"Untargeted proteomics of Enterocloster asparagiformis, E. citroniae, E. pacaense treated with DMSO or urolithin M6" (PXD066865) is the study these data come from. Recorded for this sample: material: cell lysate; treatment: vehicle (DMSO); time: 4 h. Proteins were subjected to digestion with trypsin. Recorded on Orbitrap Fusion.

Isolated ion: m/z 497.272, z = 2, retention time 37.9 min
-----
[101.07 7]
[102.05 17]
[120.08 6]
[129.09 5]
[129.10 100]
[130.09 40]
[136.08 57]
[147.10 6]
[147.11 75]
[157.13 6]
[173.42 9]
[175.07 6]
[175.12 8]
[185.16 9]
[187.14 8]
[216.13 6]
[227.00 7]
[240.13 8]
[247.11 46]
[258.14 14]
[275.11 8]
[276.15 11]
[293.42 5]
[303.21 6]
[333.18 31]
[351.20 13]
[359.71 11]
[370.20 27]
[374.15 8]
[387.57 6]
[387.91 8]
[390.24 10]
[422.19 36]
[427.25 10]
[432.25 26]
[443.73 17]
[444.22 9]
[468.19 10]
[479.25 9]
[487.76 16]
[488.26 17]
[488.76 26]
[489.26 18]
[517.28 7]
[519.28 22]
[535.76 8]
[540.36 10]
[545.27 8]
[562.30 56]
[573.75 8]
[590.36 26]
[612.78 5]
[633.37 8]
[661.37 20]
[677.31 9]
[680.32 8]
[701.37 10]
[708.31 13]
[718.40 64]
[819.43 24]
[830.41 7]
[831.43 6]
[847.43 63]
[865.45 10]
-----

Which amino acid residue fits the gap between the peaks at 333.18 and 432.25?
The gap equals 99.07 and corresponds to valine (V), which has a residue mass of 99.07.

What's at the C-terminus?
K, that is, lysine.

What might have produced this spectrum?
RIYEVGEK
Confidence in the match: 0.95
Competing matches: none in contention

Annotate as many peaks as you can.
147.11 y(1), 276.15 y(2), 333.18 y(3), 432.25 y(4), 562.30 b(4), 661.37 b(5), 847.43 b(7), 129.10 y(1)-H2O, 130.09 y(1)-NH3, 258.14 y(2)-H2O, 819.43 y(7)-H2O, 545.27 b(4)-NH3, 830.41 b(7)-NH3, 633.37 a(5), 488.26 precursor-H2O^2+, 488.76 precursor-NH3^2+, 102.05 E immonium, 136.08 Y immonium

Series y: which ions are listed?
y1, y2, y3 and y4.